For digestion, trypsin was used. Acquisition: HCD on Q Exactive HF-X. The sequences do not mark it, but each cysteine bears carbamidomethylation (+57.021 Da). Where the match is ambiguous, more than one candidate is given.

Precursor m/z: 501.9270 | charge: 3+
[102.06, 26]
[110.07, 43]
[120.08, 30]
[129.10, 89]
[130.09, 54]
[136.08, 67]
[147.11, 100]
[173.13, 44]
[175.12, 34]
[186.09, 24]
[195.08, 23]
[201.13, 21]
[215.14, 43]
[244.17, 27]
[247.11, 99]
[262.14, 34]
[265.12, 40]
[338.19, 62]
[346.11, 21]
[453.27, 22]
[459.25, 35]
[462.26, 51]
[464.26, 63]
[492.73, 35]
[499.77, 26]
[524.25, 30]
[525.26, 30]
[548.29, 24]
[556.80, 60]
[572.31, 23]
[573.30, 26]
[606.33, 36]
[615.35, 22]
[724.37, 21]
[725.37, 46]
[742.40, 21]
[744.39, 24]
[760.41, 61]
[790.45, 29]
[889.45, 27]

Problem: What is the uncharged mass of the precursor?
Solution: The value is 1502.759 Da, the product of (m/z − 1.00728) and 3.

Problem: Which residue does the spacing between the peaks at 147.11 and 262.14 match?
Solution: Observed difference: 115.03. Matching residue: aspartate (D). Residue mass: 115.03.

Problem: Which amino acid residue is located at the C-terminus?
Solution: K, lysine.

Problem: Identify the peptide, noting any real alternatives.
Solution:
1) EYVNAHQTVSLDK - very strong, 99%

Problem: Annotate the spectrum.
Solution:
mz,ion
102.06,a1
110.07,immonium H
129.10,y1-18
130.09,y1-17
136.08,immonium Y
147.11,y1
173.13,internal-TV-28
186.09,internal-NA
201.13,internal-TV
262.14,y2
265.12,a2
462.26,y4
464.26,y8^2
499.77,y9^2
548.29,y10-17^2
556.80,y10^2
606.33,y11^2
790.45,y7

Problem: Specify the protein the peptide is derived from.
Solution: DeoR/GlpR family DNA-binding transcription regulator (RAK27_07135, A0AAW9JP69, Carnobacterium maltaromaticum), residues 12 to 24.

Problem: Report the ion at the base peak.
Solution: The ion y1 accounts for m/z 147.11: the last residue (K), charge 1+.

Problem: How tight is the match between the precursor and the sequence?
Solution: +15.0 ppm, based on a calculated m/z of 501.9195.

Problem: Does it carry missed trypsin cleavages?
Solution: Zero.